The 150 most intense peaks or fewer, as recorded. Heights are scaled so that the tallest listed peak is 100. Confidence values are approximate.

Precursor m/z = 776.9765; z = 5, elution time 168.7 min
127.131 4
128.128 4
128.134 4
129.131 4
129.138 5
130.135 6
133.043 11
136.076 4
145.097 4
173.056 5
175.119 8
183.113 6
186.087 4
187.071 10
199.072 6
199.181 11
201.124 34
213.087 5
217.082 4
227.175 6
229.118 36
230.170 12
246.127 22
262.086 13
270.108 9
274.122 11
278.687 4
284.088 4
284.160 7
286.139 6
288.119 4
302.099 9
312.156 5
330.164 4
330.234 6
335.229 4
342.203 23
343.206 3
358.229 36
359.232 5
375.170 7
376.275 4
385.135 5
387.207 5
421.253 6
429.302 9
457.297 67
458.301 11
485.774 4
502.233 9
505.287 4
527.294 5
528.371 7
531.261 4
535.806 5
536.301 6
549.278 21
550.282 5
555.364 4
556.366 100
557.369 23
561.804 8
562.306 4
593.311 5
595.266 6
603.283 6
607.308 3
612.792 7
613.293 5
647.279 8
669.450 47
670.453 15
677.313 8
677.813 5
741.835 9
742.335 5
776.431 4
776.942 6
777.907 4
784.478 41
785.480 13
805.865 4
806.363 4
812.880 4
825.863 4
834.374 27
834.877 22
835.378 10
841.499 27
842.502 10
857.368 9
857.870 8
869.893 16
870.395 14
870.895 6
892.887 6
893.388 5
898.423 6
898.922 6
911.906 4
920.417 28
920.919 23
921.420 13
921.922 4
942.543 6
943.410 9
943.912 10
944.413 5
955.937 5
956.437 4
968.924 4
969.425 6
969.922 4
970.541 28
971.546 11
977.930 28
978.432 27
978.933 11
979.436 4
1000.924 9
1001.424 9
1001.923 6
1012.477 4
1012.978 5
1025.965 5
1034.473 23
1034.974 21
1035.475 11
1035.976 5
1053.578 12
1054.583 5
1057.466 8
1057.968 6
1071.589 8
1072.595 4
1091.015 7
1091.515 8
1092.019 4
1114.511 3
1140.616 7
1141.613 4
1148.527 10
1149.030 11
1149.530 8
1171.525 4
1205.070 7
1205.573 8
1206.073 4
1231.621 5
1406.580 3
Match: (tmt)-QVVIDGETC(cam)LLDILDTAGQEEYSAM(ox)RDQYM(ox)R
Est. probability: 90%
Molecular formula: C160[13C]4H263N42[15N]O59S3
Precursor mass error: +7.5 ppm
Explained intensity: 44%
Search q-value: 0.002
Order not fixed by the main ion series: L10-M30
Ion assignments: 127.131 is tag reporter | 128.128 is tag reporter | 128.134 is tag reporter | 129.131 is tag reporter | 129.138 is tag reporter | 130.135 is tag reporter | 133.043 is imm C(cam) | 136.076 is imm Y | 175.119 is y1 | 230.170 is whole tag | 270.108 is int. GET-H2O | 284.088 is int. DGE-H2O | 286.139 is int. IDG | 288.119 is int. GET | 302.099 is int. DGE | 312.156 is int. LDT-H2O | 330.164 is int. LDT | 330.234 is a1 | 342.203 is int. LLD | 343.206 is int. LLD isotope | 358.229 is b1 | 359.232 is b1 isotope | 375.170 is int. TC(cam)L | 387.207 is int. C(cam)LL | 429.302 is a2 | 457.297 is b2 | 458.301 is b2 isotope | 502.233 is int. C(cam)LLD | 528.371 is a3 | 549.278 is y4-CH4SO | 550.282 is y4-CH4SO isotope | 556.366 is b3 | 557.369 is b3 isotope | 595.266 is y4-H2O | 669.450 is b4 | 670.453 is b4 isotope | 784.478 is b5 | 785.480 is b5 isotope | 841.499 is b6 | 842.502 is b6 isotope | 942.543 is a7 | 970.541 is b7 | 971.546 is b7 isotope | 1053.578 is b8-H2O | 1054.583 is b8-H2O isotope | 1071.589 is b8 | 1072.595 is b8 isotope | 1231.621 is b9

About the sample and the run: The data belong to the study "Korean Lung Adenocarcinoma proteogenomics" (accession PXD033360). The sample was obtained from Homo sapiens. Conditions of this sample: material: lung tissue; clinical group: never-smoker lung adenocarcinoma without EGFR or ALK alteration; extract: tryptic peptides, high-pH reversed-phase fraction, global proteome; fraction: 10. For digestion, trypsin was used. The instrument in this experiment was Q Exactive; ions were fragmented by HCD.